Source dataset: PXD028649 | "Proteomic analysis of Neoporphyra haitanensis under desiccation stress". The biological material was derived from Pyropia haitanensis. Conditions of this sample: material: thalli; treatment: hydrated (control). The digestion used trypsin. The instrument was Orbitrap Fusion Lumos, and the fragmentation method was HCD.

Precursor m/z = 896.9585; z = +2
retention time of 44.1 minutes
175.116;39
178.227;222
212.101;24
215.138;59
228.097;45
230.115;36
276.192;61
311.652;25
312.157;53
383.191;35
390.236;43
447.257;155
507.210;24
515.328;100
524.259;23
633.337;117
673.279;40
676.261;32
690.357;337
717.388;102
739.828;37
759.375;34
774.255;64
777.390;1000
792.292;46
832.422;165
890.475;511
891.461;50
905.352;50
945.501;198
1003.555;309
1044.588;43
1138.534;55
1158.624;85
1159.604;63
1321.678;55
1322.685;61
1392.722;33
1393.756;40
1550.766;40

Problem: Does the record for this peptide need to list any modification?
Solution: Yes - deamidation on N10.

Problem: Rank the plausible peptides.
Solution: EISAAYNVLN(deam)SDGVALR (99%)

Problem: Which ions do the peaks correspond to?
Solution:
175.116  y1
515.328  y5
717.388  y7
832.422  y8
945.501  y9
1044.588  y10
1158.624  y11
1321.678  y12
1392.722  y13
1550.766  y15
312.157  b3-H2O
383.191  b4-H2O
215.138  a2
230.115  int. SAA
1322.685  y12 isotope

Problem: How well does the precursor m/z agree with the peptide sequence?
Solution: Calculation gives m/z 896.9574, hence an error of +1.2 ppm.